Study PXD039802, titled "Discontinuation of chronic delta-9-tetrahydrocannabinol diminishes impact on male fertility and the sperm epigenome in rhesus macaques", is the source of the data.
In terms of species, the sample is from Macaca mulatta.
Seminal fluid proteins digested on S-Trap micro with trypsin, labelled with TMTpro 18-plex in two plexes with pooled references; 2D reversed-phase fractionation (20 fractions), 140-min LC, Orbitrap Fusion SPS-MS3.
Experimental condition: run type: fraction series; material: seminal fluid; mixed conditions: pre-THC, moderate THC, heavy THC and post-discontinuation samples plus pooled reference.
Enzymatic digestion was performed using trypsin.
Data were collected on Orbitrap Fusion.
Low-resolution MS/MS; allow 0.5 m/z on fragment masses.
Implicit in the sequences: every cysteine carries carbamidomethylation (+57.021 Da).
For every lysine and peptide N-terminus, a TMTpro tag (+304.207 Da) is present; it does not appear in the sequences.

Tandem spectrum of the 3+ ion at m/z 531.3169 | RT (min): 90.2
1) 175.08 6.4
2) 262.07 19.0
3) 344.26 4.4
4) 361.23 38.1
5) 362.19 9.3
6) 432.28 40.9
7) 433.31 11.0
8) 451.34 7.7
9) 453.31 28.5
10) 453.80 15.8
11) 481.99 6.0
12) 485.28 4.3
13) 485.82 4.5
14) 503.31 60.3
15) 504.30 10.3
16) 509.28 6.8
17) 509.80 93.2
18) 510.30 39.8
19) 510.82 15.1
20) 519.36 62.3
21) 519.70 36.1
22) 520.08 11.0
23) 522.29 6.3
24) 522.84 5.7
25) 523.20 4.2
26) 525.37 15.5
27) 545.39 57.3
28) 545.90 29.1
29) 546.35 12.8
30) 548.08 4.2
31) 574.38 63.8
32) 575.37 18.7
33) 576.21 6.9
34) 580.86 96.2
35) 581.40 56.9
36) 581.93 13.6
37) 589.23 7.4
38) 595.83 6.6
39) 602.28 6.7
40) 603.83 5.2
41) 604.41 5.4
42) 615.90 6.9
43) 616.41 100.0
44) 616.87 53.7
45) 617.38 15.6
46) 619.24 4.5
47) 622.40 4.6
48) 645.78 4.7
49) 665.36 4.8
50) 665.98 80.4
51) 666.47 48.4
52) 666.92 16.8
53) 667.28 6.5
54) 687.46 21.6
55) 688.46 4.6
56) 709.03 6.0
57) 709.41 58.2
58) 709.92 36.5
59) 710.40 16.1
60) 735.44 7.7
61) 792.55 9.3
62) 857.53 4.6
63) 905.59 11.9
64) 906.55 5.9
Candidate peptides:
  ETSIGILAAAVSR - very high
Calculated monoisotopic mass: 1590.9266 Da
Mass error: +1.4 ppm
Share of listed intensity explained: 60%
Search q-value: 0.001
Stretches of unproven order: E1-S3
Fragment ions:
m/z 175.08: y1
m/z 262.07: y2
m/z 361.23: y3
m/z 432.28: y4
m/z 503.31: y5
m/z 574.38: y6
m/z 687.46: y7
m/z 857.53: y9
m/z 485.82: y10++
m/z 622.40: b3
m/z 735.44: b4
m/z 792.55: b5
m/z 905.59: b6
m/z 453.31: b6++
m/z 509.80: b7++
m/z 545.39: b8++
m/z 580.86: b9++
m/z 616.41: b10++
m/z 665.98: b11++
m/z 709.41: b12++
m/z 485.28: y5-H2O
m/z 604.41: b3-H2O
m/z 525.37: p-H2O+++
m/z 362.19: y3 isotope
m/z 433.31: y4 isotope
m/z 504.30: y5 isotope
m/z 575.37: y6 isotope
m/z 688.46: y7 isotope
m/z 906.55: b6 isotope